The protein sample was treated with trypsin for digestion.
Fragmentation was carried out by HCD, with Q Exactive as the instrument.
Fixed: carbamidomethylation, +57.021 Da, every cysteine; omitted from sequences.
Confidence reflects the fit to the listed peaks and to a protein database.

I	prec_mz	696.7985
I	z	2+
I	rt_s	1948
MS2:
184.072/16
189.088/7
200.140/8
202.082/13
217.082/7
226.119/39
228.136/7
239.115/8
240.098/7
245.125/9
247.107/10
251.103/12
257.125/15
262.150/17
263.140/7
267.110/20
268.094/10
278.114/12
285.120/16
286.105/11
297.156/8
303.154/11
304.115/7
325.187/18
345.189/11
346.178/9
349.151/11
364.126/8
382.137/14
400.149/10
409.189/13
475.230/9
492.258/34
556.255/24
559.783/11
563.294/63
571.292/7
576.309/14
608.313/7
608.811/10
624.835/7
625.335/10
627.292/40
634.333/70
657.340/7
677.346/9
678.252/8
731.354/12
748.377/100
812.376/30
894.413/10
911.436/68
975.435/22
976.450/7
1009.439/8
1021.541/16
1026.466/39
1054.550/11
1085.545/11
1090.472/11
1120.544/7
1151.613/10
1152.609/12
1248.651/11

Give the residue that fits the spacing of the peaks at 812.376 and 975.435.
Gap: 163.059 | Match: tyrosine (Y) | Residue mass: 163.063

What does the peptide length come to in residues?
13 residues long.

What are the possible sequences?
* GGSTDYNAAFM[+15.9949]SR (confident, 99%)

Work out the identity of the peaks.
262.150 y2 | 409.189 y3 | 556.255 y4 | 627.292 y5 | 812.376 y7 | 975.435 y8 | 1090.472 y9 | 202.082 b3 | 245.125 y2-NH3 | 345.189 y3-CH4SO | 492.258 y4-CH4SO | 563.294 y5-CH4SO | 634.333 y6-CH4SO | 748.377 y7-CH4SO | 911.436 y8-CH4SO | 1026.466 y9-CH4SO | 184.072 b3-H2O | 285.120 b4-H2O | 400.149 b5-H2O | 257.125 NAA internal | 286.105 STD-H2O internal | 304.115 STD internal | 349.151 YNA internal

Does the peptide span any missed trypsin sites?
It has none.